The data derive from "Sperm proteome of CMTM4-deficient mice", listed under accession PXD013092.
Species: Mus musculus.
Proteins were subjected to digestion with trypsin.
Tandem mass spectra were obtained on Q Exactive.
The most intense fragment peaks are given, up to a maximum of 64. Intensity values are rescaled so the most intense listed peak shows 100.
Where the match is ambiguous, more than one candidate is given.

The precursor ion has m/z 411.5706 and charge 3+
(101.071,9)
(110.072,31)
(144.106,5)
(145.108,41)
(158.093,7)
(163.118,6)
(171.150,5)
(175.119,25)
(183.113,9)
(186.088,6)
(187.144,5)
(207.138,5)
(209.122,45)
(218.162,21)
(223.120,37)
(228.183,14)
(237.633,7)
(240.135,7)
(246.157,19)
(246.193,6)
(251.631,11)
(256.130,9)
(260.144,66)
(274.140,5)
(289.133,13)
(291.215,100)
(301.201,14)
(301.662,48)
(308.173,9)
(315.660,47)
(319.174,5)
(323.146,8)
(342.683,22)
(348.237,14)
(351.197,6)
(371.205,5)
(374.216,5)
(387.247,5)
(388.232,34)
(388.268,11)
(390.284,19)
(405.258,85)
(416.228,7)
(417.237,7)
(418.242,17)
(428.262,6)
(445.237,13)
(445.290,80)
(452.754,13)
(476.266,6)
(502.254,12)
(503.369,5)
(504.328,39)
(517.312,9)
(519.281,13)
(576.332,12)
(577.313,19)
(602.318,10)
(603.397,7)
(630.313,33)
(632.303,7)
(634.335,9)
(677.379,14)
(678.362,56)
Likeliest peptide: [+144.1021]-YHGQVVNK[+144.1021] (confidence 99%)
Modified residues: an iTRAQ 4-plex tag on the N-terminus and an iTRAQ 4-plex tag on K8; Formula: C50[13C]6H89N15[15N]2O14; Error: -1.4 ppm; Share of listed intensity explained: 43%; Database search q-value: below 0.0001; Source protein: Prostate and testis expressed 5 (Pate5, Q9D262); Location: 107-114; Taxon: Mus musculus
Assigned peaks: 101.071 [Imm-Q]; 110.072 [Imm-H]; 145.108 [whole tag]; 223.120 [b2++]; 251.631 [b3++]; 291.215 [y1]; 308.173 [b1]; 315.660 [b4++]; 323.146 [int(HGQ)]; 387.247 [y2-H2O]; 388.232 [y2-NH3]; 405.258 [y2]; 417.237 [a2]; 445.237 [b2]; 502.254 [b3]; 504.328 [y3]; 602.318 [a4]; 603.397 [y4]; 630.313 [b4]